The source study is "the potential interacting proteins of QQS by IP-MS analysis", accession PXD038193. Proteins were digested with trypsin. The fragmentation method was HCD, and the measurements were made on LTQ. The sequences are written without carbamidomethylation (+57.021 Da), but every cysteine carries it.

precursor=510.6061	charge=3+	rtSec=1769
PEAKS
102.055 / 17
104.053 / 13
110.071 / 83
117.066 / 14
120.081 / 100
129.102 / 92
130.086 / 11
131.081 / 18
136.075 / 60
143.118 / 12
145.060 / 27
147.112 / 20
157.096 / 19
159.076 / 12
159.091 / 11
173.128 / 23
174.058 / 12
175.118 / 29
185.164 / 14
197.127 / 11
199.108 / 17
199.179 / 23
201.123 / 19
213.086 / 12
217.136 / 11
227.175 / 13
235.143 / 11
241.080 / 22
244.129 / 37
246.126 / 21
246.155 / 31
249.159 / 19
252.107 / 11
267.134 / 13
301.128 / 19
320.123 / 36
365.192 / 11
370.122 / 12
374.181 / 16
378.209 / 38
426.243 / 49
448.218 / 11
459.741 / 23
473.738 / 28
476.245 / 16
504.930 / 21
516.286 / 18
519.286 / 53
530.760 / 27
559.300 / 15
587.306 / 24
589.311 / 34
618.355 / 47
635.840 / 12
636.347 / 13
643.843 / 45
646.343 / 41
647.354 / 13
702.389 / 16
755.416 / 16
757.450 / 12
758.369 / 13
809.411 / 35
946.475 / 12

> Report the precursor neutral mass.
The value is 1528.796 Da, the product of (m/z − 1.00728) and 3.

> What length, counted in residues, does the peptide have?
Residue count: 14.

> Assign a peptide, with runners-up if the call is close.
SGVLLNHYGLTEAR, probability 99%

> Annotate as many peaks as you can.
102.055 immonium E; 110.071 immonium H; 117.066 a2; 136.075 immonium Y; 145.060 b2; 175.118 y1; 244.129 b3; 246.155 y2; 365.192 internal-LNH; 473.738 y8^2+; 476.245 y4; 504.930 precursor-NH3^3+; 530.760 y9^2+; 587.306 y10^2+; 643.843 y11^2+; 646.343 y6; 809.411 y7; 946.475 y8

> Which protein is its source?
Citrate synthase 4, mitochondrial (CSY4, P20115), residues 412 to 425; it is shared, with other genes numbering 2.